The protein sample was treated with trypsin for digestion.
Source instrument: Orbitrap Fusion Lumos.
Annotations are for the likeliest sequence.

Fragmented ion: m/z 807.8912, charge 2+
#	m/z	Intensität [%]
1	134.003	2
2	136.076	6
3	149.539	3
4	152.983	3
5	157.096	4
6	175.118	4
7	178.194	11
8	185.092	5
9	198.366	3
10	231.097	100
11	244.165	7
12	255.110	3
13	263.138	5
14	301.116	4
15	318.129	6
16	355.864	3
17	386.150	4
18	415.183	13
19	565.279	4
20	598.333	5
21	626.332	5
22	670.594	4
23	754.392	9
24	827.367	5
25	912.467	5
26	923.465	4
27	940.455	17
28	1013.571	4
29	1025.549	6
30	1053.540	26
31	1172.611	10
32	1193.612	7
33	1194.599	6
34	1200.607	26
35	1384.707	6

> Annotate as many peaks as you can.
231.10: y2, 1053.54: b9, 1200.61: b10, 940.46: b8, 415.18: y4, 1172.61: a10, 754.39: b6, 318.13: y3, 1384.71: b12, 1025.55: a9, 598.33: a5, 626.33: b5, 185.09: internal-PS, 157.10: internal-PS-CO

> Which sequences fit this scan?
FLLDHQGELFPSPD, secure, 99%

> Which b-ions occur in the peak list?
b5, b6, b8, b9, b10 and b12.